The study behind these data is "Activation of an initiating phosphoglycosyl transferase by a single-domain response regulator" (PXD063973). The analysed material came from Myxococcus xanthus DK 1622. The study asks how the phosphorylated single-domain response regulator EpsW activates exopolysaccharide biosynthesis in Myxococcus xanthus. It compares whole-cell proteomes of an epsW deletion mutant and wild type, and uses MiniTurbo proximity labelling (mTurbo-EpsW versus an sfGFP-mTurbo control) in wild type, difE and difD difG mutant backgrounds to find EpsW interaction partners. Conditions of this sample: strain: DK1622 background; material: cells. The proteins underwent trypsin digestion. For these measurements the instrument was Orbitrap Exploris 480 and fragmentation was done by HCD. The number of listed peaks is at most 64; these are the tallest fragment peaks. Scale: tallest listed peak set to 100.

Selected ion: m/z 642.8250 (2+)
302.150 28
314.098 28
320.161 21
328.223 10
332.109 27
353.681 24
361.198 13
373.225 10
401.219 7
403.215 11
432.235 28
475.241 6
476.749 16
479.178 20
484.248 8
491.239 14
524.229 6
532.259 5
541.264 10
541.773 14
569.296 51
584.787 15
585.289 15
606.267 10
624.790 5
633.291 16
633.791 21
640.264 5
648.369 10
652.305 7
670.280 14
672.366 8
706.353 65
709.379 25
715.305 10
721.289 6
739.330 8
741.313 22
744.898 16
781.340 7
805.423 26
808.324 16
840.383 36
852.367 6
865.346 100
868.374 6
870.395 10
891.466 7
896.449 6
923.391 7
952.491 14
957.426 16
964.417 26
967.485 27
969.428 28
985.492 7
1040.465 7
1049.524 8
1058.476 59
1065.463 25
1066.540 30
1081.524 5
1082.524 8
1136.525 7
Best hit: LITSGASHEAVEA
Confidence: 99%
Could also be: -
Molecular formula: C54H89N15O21
Calculated monoisotopic mass: 1283.6357 Da
Precursor error: -0.2 ppm
Backbone bonds with an ion: 5 of 12
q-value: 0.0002
Protein match: Encapsulin nanocompartment cargo protein EncC (encC, Q1D3Y8)
Taxon: Myxococcus xanthus
Measured neutral mass: 1283.635 Da
Cleavage: one end was not made by the enzyme
Order taken from the database: G5-E9, V11-A13
Identified fragments:
302.150 28 unassigned
314.098 28 unassigned
320.161 21 unassigned
328.223 10 b3
332.109 27 unassigned
353.681 24 unassigned
361.198 13 unassigned
373.225 10 unassigned
401.219 7 unassigned
403.215 11 unassigned
432.235 28 unassigned
475.241 6 b10-18^2+
476.749 16 unassigned
479.178 20 unassigned
484.248 8 b10^2+
491.239 14 unassigned
524.229 6 unassigned
532.259 5 unassigned
541.264 10 unassigned
541.773 14 unassigned
569.296 51 unassigned
584.787 15 unassigned
585.289 15 unassigned
606.267 10 unassigned
624.790 5 unassigned
633.291 16 unassigned
633.791 21 unassigned
640.264 5 unassigned
648.369 10 unassigned
652.305 7 unassigned
670.280 14 unassigned
672.366 8 unassigned
706.353 65 unassigned
709.379 25 unassigned
715.305 10 unassigned
721.289 6 unassigned
739.330 8 unassigned
741.313 22 unassigned
744.898 16 unassigned
781.340 7 unassigned
805.423 26 unassigned
808.324 16 unassigned
840.383 36 unassigned
852.367 6 unassigned
865.346 100 unassigned
868.374 6 unassigned
870.395 10 y9
891.466 7 unassigned
896.449 6 b9
923.391 7 unassigned
952.491 14 unassigned
957.426 16 y10
964.417 26 unassigned
967.485 27 b10
969.428 28 unassigned
985.492 7 unassigned
1040.465 7 y11-18
1049.524 8 unassigned
1058.476 59 y11
1065.463 25 unassigned
1066.540 30 unassigned
1081.524 5 unassigned
1082.524 8 unassigned
1136.525 7 unassigned